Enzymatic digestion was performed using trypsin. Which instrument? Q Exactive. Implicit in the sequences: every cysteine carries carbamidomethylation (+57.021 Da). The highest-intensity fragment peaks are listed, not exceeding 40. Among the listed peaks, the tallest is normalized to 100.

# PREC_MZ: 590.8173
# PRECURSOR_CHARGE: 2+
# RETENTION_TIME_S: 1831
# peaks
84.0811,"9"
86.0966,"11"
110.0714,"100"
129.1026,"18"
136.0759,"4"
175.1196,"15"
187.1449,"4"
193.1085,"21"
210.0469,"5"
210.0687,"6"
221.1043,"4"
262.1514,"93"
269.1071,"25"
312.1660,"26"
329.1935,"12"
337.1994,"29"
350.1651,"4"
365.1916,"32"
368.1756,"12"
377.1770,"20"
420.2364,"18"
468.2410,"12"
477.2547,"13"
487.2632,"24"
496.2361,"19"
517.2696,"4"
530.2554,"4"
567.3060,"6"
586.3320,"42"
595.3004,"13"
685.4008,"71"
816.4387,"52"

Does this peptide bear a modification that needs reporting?
No modification to report.

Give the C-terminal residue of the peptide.
That is arginine (R).

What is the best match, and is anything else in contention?
AGVHMVVGTPGR
How sure: confident

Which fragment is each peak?
110.0714 (imm H), 175.1196 (y1), 269.1071 (int HM), 312.1660 (y3-NH3), 329.1935 (y3), 337.1994 (a4), 365.1916 (b4), 368.1756 (int VHM), 468.2410 (a5), 477.2547 (y9^2), 487.2632 (y5), 496.2361 (b5), 567.3060 (a6), 586.3320 (y6), 595.3004 (b6), 685.4008 (y7), 816.4387 (y8)

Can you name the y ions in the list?
y1, y3, y5, y6, y7, y8 and y9.